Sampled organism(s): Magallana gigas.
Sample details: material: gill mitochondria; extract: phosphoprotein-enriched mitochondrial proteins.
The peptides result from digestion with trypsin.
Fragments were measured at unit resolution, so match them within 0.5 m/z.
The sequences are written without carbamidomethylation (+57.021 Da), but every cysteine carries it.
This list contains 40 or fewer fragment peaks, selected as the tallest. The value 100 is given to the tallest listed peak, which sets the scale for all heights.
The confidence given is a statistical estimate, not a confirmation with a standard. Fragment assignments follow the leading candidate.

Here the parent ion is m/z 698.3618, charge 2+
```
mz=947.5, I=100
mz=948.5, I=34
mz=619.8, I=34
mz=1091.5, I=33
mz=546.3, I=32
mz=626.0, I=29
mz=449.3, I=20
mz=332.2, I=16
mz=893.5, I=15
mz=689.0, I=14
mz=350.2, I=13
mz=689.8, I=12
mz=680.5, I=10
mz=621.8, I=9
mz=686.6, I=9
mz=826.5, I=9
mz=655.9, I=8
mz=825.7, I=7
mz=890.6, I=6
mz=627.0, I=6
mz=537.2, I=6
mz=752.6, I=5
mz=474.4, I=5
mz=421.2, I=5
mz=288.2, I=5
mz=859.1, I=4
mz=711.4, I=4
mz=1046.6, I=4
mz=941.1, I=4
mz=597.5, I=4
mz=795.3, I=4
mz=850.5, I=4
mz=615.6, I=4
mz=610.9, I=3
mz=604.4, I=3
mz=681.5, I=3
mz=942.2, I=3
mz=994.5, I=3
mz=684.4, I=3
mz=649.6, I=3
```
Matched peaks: 604.4 y5 | 850.5 y7 +FV | 947.5 y8 +P | 474.4 y8++ | 1046.6 y9 +V | 597.5 y10++ +F | 350.2 b3 +DSF | 449.3 b4 +V | 546.3 b5 +P | 332.2 b3-H2O | 421.2 a4 | 948.5 y8 isotope
Top candidate: DSFVPFVQELSK
Conf.: 90%
PTMs: none | Monoisotopic mass: 1394.7082 Da | Mass error: +0.6 ppm | Share of listed intensity explained: 48% | Bond coverage: 5 of 11 | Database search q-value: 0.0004